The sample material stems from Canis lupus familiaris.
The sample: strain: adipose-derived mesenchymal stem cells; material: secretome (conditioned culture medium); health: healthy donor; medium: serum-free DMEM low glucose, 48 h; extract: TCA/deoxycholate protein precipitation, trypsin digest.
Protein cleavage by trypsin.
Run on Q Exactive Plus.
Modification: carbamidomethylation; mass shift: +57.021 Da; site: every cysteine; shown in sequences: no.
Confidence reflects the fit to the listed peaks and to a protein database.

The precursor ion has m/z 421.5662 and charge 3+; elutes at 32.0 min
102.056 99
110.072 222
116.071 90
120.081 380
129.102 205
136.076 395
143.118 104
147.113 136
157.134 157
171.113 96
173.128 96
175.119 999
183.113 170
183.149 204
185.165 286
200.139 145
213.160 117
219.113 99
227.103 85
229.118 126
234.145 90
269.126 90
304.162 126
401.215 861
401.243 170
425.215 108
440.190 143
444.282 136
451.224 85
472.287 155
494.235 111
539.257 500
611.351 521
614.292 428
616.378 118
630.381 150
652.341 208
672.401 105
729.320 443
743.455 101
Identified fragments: 175.119 [y1], 304.162 [y2], 401.215 [y3], 611.351 [y5], 425.215 [b4], 539.257 [b5], 652.341 [b6], 440.190 [PNNN internal], 102.056 [imm E]
Sequence: VPNNNLPIPER
Assignment confidence: 99%
Competing matches: none
Precursor error: -0.9 ppm
Matched intensity: 40%
Backbone bonds with an ion: 6 of 10
Observed mass: 1261.677 Da
Order not fixed by the main ion series: V1-N4, P7-I8